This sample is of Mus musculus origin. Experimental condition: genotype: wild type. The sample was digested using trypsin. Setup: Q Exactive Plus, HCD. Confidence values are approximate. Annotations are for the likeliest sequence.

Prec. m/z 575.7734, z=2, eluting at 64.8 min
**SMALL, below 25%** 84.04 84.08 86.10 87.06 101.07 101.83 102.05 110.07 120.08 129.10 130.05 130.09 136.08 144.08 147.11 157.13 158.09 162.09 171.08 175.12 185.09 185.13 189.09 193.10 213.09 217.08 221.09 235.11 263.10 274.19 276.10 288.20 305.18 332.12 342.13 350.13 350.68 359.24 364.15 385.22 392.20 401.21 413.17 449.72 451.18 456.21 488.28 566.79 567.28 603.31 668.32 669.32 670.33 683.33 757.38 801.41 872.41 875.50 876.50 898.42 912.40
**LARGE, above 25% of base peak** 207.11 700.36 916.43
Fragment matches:
175.12 y_1+ +R
288.20 y_2+ +I
359.24 y_3+ +A
488.28 y_4+ +E
603.31 y_5+ +D
700.36 y_6+ +P
350.68 y_6++
801.41 y_7+ +T
401.21 y_7++
916.43 y_8+ +D
235.11 b_2+ +SF
350.13 b_3+ +D
451.18 b_4+ +T
158.09 y_1-NH3+
683.33 y_6-NH3+
392.20 y_7-H2O++
898.42 y_8-H2O+
449.72 y_8-H2O++
332.12 b_3-H2O+
207.11 a_2+
157.13 internal AI-CO
185.09 internal PD-CO
185.13 internal AI
189.09 internal DT-CO
213.09 internal PD
217.08 internal DT
263.10 internal FD
342.13 internal PDE
364.15 internal FDT
413.17 internal PDEA
84.04 E-H2O immonium
86.10 L/I immonium
102.05 E immonium
120.08 F immonium
Best hit: SFDTPDEAIR, probability 99%
PTMs: none
Elemental formula: C49H75N13O19
Monoisotopic mass: 1149.5302 Da
Error: +1.8 ppm
Explained intensity: 80%
Bond coverage: 8 of 9
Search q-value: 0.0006
From protein: 4-aminobutyrate aminotransferase, mitochondrial (Abat, P61922)
Peptide ends: one end was not made by the enzyme